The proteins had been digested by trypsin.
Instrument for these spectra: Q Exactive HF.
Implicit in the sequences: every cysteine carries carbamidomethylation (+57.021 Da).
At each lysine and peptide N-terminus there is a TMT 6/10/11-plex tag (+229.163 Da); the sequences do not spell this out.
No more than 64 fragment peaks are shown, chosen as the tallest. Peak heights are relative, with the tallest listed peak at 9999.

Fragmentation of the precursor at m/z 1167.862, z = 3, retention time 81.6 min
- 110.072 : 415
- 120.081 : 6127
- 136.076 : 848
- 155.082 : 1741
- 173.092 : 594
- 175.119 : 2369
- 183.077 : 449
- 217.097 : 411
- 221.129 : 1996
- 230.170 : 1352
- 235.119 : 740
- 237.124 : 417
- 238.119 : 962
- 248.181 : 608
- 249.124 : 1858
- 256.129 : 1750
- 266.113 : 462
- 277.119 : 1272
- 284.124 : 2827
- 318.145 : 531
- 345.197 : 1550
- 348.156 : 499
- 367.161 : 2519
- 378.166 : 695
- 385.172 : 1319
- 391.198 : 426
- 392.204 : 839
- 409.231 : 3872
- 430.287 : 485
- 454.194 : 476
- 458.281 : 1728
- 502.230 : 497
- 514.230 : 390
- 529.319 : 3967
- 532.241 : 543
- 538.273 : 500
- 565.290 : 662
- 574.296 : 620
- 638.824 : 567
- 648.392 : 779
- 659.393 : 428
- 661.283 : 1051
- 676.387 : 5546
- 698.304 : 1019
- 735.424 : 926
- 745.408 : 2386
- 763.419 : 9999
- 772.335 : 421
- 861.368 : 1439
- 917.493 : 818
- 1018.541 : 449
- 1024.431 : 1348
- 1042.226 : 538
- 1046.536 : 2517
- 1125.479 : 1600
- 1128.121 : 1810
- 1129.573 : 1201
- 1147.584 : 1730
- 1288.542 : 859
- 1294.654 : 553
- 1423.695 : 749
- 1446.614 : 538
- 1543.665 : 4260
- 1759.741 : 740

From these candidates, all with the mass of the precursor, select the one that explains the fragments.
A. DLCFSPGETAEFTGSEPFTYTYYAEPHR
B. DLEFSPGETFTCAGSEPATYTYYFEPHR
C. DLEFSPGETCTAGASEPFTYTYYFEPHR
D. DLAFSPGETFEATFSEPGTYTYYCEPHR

D - DLAFSPGETFEATFSEPGTYTYYCEPHR.

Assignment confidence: 99%
Ion assignments: 110.072 [immonium H]; 120.081 [immonium F]; 136.076 [immonium Y]; 155.082 [internal PG]; 173.092 [internal AT]; 175.119 [y1]; 221.129 [internal TF-28]; 230.170 [whole tag]; 235.119 [internal PH]; 238.119 [internal PGT-18]; 249.124 [internal TF]; 256.129 [internal PGT]; 266.113 [internal PGE-18]; 277.119 [internal FE]; 284.124 [internal PGE]; 345.197 [b1]; 348.156 [internal FEA]; 378.166 [internal ETF]; 385.172 [internal PGET]; 392.204 [y3-17]; 409.231 [y3]; 430.287 [a2]; 458.281 [b2]; 529.319 [b3]; 532.241 [internal PGETF]; 538.273 [y4]; 648.392 [a4]; 661.283 [internal PGETFE]; 676.387 [b4]; 698.304 [y5]; 735.424 [a5]; 745.408 [b5-18]; 763.419 [b5]; 772.335 [y12(2+)]; 861.368 [y6]; 917.493 [b7]; 1018.541 [a8]; 1024.431 [y7]; 1046.536 [b8]; 1125.479 [y8]; 1129.573 [b9-18]; 1147.584 [b9]; 1288.542 [y9]; 1294.654 [b10]; 1423.695 [b11]; 1446.614 [y11]; 1543.665 [y12]; 1759.741 [y14]